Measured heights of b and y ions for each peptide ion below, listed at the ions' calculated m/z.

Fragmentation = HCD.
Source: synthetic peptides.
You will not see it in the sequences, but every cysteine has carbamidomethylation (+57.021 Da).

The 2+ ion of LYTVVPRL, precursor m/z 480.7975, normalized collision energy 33
<pre>
	277.1547/0.14 "b2"
	378.2024/0.04 "b3"
	385.2558/0.21 "y3"
	415.2502/0.16 "b7^2"
	484.3242/0.31 "y4"
	583.3926/0.32 "y5"
	684.4403/1.00 "y6"
	829.4930/0.10 "b7"
	847.5036/0.14 "y7"
</pre>

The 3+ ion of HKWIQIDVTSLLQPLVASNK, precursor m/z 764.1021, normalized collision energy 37
<pre>
	147.1128/0.28 "y1"
	261.1557/0.31 "y2"
	266.1612/0.20 "b2"
	348.1878/0.26 "y3"
	419.2249/0.45 "y4"
	452.2405/0.13 "b3"
	461.2507/0.30 "b7^2"
	510.7849/0.10 "b8^2"
	518.2933/0.29 "y5"
	565.3245/0.09 "b4"
	631.3774/0.09 "y6"
	693.3831/0.19 "b5"
	728.4301/1.00 "y7"
	806.4672/0.09 "b6"
	830.4645/0.06 "b14^2"
	856.4887/0.11 "y8"
	921.4941/0.17 "b7"
	969.5728/0.18 "y9"
	1020.5625/0.13 "b8"
	1169.6888/0.07 "y11"
	1208.6422/0.14 "b10"
	1321.7263/0.09 "b11"
</pre>

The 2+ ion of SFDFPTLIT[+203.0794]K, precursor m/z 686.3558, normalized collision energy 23
<pre>
	147.1128/0.06 "y1"
	235.1077/0.52 "b2"
	350.1347/1.00 "b3"
	438.2578/0.03 "y6^2"
	451.2399/0.05 "y2"
	497.2031/0.20 "b4"
	511.7921/0.03 "y7^2"
	564.3239/0.03 "y3"
	594.2559/0.02 "b5"
	695.3035/0.01 "b6"
	778.4557/0.02 "y5"
	808.3876/0.05 "b7"
	875.5084/0.63 "y6"
	921.4716/0.09 "b8"
	1022.5768/0.15 "y7"
	1137.6038/0.29 "y8"
</pre>

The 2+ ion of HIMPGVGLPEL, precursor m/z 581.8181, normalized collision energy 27
<pre>
	132.1019/0.05 "y1"
	251.1503/0.03 "b2"
	261.1445/0.02 "y2"
	346.6811/0.02 "b7^2"
	358.1973/1.00 "y3"
	382.1907/0.09 "b3"
	403.2231/0.02 "b8^2"
	451.7495/0.01 "b9^2"
	471.2813/0.02 "y4"
	635.3334/0.07 "b6"
	692.3549/0.23 "b7"
	781.4454/0.03 "y8"
	805.4389/0.93 "b8"
	1031.5343/0.07 "b10"
</pre>

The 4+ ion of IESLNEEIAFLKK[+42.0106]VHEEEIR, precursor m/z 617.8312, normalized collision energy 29
<pre>
	175.1190/0.04 "y1"
	243.1339/0.55 "b2"
	288.2030/0.05 "y2"
	330.1660/0.12 "b3"
	406.6985/0.10 "y6^2"
	490.6086/0.04 "y11^3"
	514.2876/0.05 "y12^3"
	541.2855/0.12 "y8^2"
	546.2882/0.09 "y4"
	551.9823/0.04 "y13^3"
	594.9965/0.05 "y14^3"
	605.3329/0.20 "y9^2"
	661.8750/0.21 "y10^2"
	675.3308/0.10 "y5"
	676.0250/0.49 "y16^3"
	713.7197/0.21 "y17^3"
	735.4092/0.44 "y11^2"
	742.7303/1.00 "y18^3"
	770.9277/0.82 "y12^2"
	785.7446/0.18 "y19^3"
	812.3897/0.15 "y6"
	827.4698/0.57 "y13^2"
	891.9911/0.38 "y14^2"
	911.4581/0.16 "y7"
	956.5124/0.31 "y15^2"
	1013.5338/0.45 "y16^2"
	1081.5636/0.11 "y8"
</pre>

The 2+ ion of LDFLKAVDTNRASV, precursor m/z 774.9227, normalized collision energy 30
<pre>
	229.1183/0.14 "b2"
	376.1867/0.76 "b3"
	489.2708/0.13 "b4"
	530.7909/0.29 "y10^2"
	546.2994/0.03 "y5"
	587.3329/0.11 "y11^2"
	617.3657/0.05 "b5"
	637.3486/0.05 "b11^2"
	647.3471/0.29 "y6"
	660.8671/0.29 "y12^2"
	672.8671/0.05 "b12^2"
	688.4028/0.19 "b6"
	716.3832/0.08 "b13^2"
	718.3806/0.11 "y13^2"
	762.3741/0.35 "y7"
	787.4713/0.08 "b7"
	861.4424/0.43 "y8"
	902.4982/0.08 "b8"
	932.4796/1.00 "y9"
	1060.5746/0.44 "y10"
	1173.6586/0.06 "y11"
</pre>

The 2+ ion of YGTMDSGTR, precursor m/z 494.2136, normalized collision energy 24
<pre>
	175.1190/0.05 "y1"
	221.0921/0.55 "b2"
	322.1397/0.40 "b3"
	333.1881/0.12 "y3"
	333.6474/0.07 "y6^2"
	384.1713/0.24 "y7^2"
	420.2201/0.43 "y4"
	535.2471/1.00 "y5"
	568.2072/0.07 "b5"
	666.2875/0.79 "y6"
	767.3352/0.74 "y7"
	824.3567/0.93 "y8"
</pre>

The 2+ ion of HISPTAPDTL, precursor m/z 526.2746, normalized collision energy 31
<pre>
	132.1019/1.00 "y1"
	233.1496/0.37 "y2"
	251.1503/0.44 "b2"
	338.1823/0.39 "b3"
	445.2293/0.43 "y4"
	607.3198/0.91 "b6"
	819.3995/0.73 "b8"
	920.4472/0.54 "b9"
</pre>

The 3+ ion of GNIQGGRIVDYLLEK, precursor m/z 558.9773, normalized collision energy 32
<pre>
	147.1128/0.14 "y1"
	172.0717/0.42 "b2"
	276.1554/0.15 "y2"
	285.1557/0.16 "b3"
	389.2395/0.11 "y3"
	502.3235/0.03 "y4"
	603.3481/0.05 "y10^2"
	631.8588/1.00 "y11^2"
	665.3868/0.16 "y5"
	683.3583/0.01 "b7"
	695.8881/0.87 "y12^2"
	752.4301/0.30 "y13^2"
	780.4138/0.10 "y6"
	879.4822/0.04 "y7"
	992.5663/0.02 "y8"
</pre>

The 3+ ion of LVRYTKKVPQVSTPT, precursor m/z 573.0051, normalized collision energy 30
<pre>
	217.1183/1.00 "y2"
	318.1660/0.04 "y3"
	369.2609/0.01 "b3"
	405.1980/0.01 "y4"
	445.2845/0.04 "b7^2"
	494.8188/0.15 "b8^2"
	607.3744/0.06 "b10^2"
	633.3719/0.01 "b5"
	656.9086/0.13 "b11^2"
	700.4246/0.09 "b12^2"
	750.9485/0.72 "b13^2"
	761.4669/0.04 "b6"
	988.6302/0.04 "b8"
</pre>

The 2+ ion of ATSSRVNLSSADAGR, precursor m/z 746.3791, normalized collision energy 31
<pre>
	173.0921/0.03 "b2"
	175.1190/0.13 "y1"
	232.1404/0.02 "y2"
	303.1775/1.00 "y3"
	418.2045/0.02 "y4"
	503.2572/0.05 "b5"
	576.2736/0.05 "y6"
	660.3367/0.03 "y13^2"
	663.3057/0.11 "y7"
	716.3686/0.05 "b7"
	776.3897/0.06 "y8"
	829.4526/0.03 "b8"
	890.4326/0.15 "y9"
	916.4847/0.05 "b9"
	989.5010/0.16 "y10"
	1074.5538/0.02 "b11"
	1189.5808/0.86 "b12"
	1260.6179/0.02 "b13"
	1317.6393/0.05 "b14"
</pre>

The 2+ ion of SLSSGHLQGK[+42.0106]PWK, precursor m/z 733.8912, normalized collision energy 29
<pre>
	147.1128/0.20 "y1"
	201.1234/0.21 "b2"
	288.1554/0.06 "b3"
	333.1921/0.23 "y2"
	430.2449/1.00 "y3"
	518.2903/0.26 "y8^2"
	519.2723/0.05 "b10^2"
	546.8011/0.17 "y9^2"
	567.7988/0.05 "b11^2"
	569.2678/0.24 "b6"
	590.3171/0.32 "y10^2"
	600.3504/0.07 "y4"
	633.8331/0.93 "y11^2"
	657.3719/0.35 "y5"
	660.8384/0.08 "b12^2"
	682.3519/0.26 "b7"
	690.3751/0.11 "y12^2"
	785.4304/0.30 "y6"
	810.4105/0.19 "b8"
	867.4319/0.07 "b9"
	898.5145/0.38 "y7"
	1035.5735/0.15 "y8"
	1037.5375/0.87 "b10"
	1092.5948/0.19 "y9"
	1179.6270/0.14 "y10"
	1266.6589/0.32 "y11"
	1320.6696/0.12 "b12"
</pre>